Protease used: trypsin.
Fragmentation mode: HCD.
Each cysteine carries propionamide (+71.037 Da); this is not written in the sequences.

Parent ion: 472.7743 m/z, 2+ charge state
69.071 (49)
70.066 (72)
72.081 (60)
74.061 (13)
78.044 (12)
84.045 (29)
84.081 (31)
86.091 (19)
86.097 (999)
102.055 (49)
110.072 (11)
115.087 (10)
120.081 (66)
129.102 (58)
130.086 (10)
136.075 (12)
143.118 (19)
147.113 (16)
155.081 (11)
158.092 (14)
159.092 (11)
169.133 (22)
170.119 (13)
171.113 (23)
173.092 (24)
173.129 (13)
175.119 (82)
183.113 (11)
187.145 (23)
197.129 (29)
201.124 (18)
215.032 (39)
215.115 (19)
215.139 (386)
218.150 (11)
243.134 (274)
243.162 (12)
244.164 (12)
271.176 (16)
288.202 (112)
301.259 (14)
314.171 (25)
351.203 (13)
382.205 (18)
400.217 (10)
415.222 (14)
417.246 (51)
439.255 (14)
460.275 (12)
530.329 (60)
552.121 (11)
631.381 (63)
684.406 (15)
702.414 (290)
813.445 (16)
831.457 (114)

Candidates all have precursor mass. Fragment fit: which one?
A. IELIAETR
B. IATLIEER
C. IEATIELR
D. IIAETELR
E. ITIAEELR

C, namely IEATIELR.

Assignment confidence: 99%
Labelled peaks:
T immonium	74.061
E-H2O immonium	84.045
L/I immonium	86.097
E immonium	102.055
int(AT-H2O)	155.081
y1-NH3	158.092
int(AT)	173.092
y1	175.119
a2	215.139
b2	243.134
y2-NH3	271.176
y2	288.202
b3	314.171
y3-NH3	400.217
b4	415.222
y3	417.246
y4	530.329
y5	631.381
y6-H2O	684.406
y6	702.414
y7-H2O	813.445
y7	831.457